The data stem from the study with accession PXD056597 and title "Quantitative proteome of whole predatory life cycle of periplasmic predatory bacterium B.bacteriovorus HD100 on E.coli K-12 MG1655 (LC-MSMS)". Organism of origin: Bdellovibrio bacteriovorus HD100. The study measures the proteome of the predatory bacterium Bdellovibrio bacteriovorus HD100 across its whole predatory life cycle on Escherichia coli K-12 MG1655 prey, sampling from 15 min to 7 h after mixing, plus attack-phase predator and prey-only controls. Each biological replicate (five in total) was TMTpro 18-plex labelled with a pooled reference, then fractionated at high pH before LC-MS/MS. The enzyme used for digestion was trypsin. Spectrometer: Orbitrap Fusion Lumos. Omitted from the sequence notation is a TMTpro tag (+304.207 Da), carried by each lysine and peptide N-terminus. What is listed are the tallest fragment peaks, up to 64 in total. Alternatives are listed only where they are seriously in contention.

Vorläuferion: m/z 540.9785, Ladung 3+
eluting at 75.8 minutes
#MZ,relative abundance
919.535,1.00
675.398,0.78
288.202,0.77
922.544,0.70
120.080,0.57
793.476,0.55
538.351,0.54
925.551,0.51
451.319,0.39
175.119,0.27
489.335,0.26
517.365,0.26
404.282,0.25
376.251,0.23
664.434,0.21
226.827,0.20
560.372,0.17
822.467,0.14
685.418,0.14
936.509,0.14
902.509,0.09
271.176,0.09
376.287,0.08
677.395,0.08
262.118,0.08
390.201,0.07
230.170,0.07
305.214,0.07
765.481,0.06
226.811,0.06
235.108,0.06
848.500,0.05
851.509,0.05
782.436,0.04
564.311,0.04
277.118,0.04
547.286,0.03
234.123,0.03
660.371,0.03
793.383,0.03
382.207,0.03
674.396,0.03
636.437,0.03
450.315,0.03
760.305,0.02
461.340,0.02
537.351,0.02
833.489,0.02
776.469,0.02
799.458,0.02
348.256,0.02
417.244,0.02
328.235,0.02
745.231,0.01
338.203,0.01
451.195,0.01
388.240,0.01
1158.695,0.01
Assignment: AIADFNFSK, 99%
Formula: C63[13C]14H119N13[15N]4O20
Monoisotopic mass: 1619.9168 Da
Mass error: -2.0 ppm
Explained intensity: 37%
Cleavages seen: 8 of 8
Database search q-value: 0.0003
From protein: ATP-dependent zinc metalloprotease FtsH 1 (ftsH1, Q6MLS7)
Observed mass: 1619.914 Da
Order not shown by the fragments: none
Explained peaks:
120.080  immonium F
305.214  intact tag
348.256  a1
376.251  b1
451.319  y1
461.340  a2
489.335  b2
538.351  y2
560.372  b3
675.398  b4
685.418  y3
782.436  y4-NH3
799.458  y4
822.467  b5
936.509  b6